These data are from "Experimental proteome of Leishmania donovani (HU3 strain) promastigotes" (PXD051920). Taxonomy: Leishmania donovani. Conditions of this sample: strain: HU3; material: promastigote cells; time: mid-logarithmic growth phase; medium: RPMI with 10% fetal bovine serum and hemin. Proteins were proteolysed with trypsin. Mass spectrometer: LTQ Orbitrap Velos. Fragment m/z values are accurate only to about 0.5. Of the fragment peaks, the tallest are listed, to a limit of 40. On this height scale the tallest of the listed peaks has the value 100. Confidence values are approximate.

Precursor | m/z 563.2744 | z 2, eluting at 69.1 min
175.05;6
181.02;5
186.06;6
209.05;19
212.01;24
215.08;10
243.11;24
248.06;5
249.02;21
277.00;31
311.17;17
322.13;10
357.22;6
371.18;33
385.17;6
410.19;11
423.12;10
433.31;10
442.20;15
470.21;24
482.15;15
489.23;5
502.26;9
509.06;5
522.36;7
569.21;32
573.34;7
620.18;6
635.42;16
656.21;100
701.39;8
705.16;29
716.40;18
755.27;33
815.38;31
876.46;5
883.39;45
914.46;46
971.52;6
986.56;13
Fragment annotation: 175.05: y1, 322.13: y2, 482.15: y3, 569.21: y4, 656.21: y5, 755.27: y6, 883.39: y7, 243.11: b2, 371.18: b3, 470.21: b4, 433.31: y7-18(2+), 215.08: a2, 442.20: y7(2+) or a4
Putative peptide: LEQVSSC[Carbamidomethyl]FR [confident]
PTMs: carbamidomethylation on C7
Calculated mass: 1124.5284 Da
Precursor mass error: +5.2 ppm
Bond coverage: 7 of 8
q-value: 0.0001
Precursor neutral mass: 1124.534 Da
Order not shown by the fragments: L1-E2